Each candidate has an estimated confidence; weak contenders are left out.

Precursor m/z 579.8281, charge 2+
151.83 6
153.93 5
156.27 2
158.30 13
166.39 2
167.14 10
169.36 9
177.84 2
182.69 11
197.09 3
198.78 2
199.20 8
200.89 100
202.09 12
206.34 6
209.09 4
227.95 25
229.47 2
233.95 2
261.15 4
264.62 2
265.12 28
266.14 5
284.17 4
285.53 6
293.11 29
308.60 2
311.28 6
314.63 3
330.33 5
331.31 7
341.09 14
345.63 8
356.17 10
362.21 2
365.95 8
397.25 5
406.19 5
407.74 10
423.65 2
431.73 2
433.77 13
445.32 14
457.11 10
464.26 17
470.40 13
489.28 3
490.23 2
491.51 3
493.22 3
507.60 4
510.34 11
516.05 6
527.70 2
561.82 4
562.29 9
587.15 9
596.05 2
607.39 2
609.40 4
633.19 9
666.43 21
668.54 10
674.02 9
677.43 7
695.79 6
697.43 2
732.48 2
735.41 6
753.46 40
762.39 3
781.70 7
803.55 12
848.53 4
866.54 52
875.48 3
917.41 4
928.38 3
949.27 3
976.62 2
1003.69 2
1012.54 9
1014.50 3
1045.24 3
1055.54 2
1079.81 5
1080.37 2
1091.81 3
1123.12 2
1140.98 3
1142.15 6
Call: YELSGVLLHK (very strong)
Monoisotopic mass: 1157.6445 Da
Precursor error: -2.4 ppm
Backbone bonds with an ion: 8 of 9
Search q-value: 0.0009
Measured neutral mass: 1157.642 Da
Fragment matches: 265.12 (a2) | 284.17 (y2) | 293.11 (b2) | 397.25 (y3) | 406.19 (b3) | 433.77 (y8++) | 489.28 (y9-H2O++) | 493.22 (b4) | 510.34 (y4) | 609.40 (y5) | 666.43 (y6) | 753.46 (y7) | 762.39 (b7) | 848.53 (y8-H2O) | 866.54 (y8) | 875.48 (b8) | 1012.54 (b9)

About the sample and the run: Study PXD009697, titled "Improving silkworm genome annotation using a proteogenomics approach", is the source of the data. The biological material was derived from Bombyx mori. Proteogenomic reannotation of the silkworm genome using about 9.8 million mass spectra pooled from earlier proteomics analyses of many silkworm tissues (silk glands, gonads, head, brain, endocrine glands, hemolymph, fat body, embryo) of domestic silkworm and posterior silk gland of wild silkworm. Spectra were searched to find new genes, splice variants and corrected gene models. Proteins were digested with trypsin. Instrument = LTQ Orbitrap.